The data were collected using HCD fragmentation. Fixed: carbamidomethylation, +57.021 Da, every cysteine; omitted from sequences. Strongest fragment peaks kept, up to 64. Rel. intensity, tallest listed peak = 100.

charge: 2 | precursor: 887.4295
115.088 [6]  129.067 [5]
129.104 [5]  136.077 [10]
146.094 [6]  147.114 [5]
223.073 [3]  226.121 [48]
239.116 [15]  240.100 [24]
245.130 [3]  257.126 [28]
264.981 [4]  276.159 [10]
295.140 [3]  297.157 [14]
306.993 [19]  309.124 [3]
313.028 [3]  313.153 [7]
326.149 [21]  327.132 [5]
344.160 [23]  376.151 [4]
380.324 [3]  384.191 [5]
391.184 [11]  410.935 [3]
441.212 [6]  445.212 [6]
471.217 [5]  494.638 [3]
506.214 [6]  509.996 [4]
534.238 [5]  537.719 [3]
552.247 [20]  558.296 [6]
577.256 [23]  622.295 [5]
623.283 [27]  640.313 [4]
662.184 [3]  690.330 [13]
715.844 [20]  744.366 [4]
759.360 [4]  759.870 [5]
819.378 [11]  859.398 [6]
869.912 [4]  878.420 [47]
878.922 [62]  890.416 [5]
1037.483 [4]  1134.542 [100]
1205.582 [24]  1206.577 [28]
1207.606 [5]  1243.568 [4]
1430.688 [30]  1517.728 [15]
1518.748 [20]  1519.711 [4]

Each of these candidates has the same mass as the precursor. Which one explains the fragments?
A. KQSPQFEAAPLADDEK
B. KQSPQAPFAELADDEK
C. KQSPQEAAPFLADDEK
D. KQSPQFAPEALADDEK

It's B: KQSPQAPFAELADDEK.

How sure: firm, 99%
Labelled peaks: {"1134.542": "y10", "878.922": "precursor-NH3 2+", "226.121": "PQ internal", "878.420": "precursor-H2O 2+", "1430.688": "y13", "1206.577": "y11 iso1", "1205.582": "y11", "577.256": "y5", "715.844": "y13 2+", "1517.728": "y14", "297.157": "PQA internal", "690.330": "y6", "819.378": "y7", "391.184": "y3", "276.159": "y2", "313.153": "QSP internal", "506.214": "y4", "441.212": "QSPQ internal", "558.296": "PFAEL internal", "445.212": "PFAE internal", "129.104": "y1-H2O", "890.416": "y8", "384.191": "SPQA internal", "147.114": "y1", "759.360": "y14 2+", "1037.483": "y9", "245.130": "PF internal", "295.140": "QSP-H2O internal"}